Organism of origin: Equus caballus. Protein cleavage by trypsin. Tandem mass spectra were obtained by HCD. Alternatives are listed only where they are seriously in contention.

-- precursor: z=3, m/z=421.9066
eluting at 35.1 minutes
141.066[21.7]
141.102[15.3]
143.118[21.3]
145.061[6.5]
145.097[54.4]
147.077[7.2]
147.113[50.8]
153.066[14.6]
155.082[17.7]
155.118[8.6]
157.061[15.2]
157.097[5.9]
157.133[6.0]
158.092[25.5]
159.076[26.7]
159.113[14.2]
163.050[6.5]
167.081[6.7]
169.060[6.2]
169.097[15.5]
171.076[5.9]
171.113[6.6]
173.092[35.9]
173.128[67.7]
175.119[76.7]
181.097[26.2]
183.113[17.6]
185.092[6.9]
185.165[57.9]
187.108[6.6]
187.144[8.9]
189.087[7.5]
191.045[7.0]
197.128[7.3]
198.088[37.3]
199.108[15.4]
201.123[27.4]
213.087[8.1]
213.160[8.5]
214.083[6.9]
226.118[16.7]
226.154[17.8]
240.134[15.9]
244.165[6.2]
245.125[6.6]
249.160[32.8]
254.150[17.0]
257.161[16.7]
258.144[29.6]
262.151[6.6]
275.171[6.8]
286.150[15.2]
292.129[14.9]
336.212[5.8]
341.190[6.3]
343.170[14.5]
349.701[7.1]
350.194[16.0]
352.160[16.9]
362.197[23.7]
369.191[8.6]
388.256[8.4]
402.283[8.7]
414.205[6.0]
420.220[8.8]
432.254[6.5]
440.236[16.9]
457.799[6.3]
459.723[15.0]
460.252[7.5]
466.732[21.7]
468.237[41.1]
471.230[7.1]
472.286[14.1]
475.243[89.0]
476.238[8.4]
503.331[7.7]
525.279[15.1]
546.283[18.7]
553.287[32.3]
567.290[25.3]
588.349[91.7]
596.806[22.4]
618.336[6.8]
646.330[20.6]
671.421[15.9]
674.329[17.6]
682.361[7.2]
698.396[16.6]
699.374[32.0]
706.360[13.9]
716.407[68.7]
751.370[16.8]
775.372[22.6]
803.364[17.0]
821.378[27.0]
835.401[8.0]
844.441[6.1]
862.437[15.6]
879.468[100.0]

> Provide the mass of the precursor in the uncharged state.
Applying (m/z − 1.00728) × 3 yields 1262.698 Da.

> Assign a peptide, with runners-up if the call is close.
ATVIYQGERVK
Probability correct: 0.99
Could also be: none in contention

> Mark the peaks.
{"147.11": "y1", "402.28": "y3", "588.35": "y5", "716.41": "y6", "879.47": "y7", "440.24": "y7^2", "173.09": "b2", "862.44": "b8", "257.16": "y4-18^2", "698.40": "y6-18", "699.37": "y6-17", "349.70": "y6-18^2", "350.19": "y6-17^2", "155.08": "b2-18", "254.15": "b3-18", "145.10": "a2", "244.17": "a3", "343.17": "internal GER", "471.23": "internal QGER"}

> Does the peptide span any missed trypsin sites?
1 left uncut: after R9.